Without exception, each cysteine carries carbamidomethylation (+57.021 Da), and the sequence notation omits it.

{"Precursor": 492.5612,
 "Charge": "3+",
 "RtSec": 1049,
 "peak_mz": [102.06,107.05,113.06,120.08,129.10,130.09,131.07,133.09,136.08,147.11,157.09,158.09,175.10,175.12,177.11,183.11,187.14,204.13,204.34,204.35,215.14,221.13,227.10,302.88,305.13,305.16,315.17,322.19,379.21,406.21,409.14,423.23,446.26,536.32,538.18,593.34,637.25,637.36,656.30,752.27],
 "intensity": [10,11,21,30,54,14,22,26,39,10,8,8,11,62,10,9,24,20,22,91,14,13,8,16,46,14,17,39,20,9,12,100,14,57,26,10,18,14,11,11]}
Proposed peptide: IKNEVDSTLTFR with an iron(III) ion in place of three protons (+52.911 Da); the site is not settled
Estimated probability: 90%
Runners-up: none
Observed mass: 1474.662 Da
Peak assignments: [(175.12, "y1"), (322.19, "y2"), (423.23, "y3"), (536.32, "y4"), (637.36, "y5"), (538.18, "b4"), (637.25, "b5"), (752.27, "b6"), (158.09, "y1-NH3"), (305.16, "y2-NH3"), (406.21, "y3-NH3"), (187.14, "TL-CO internal"), (215.14, "TL internal"), (120.08, "F immonium")]

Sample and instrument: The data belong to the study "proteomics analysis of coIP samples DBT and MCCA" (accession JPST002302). The sample originates from Mus musculus. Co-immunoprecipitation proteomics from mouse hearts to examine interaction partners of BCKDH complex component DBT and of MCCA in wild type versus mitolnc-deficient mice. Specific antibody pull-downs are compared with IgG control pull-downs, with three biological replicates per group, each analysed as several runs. Experimental condition: treatment: anti-MCCA antibody pull-down. Cleaved with trypsin. How were the spectra acquired? On Q Exactive, using HCD.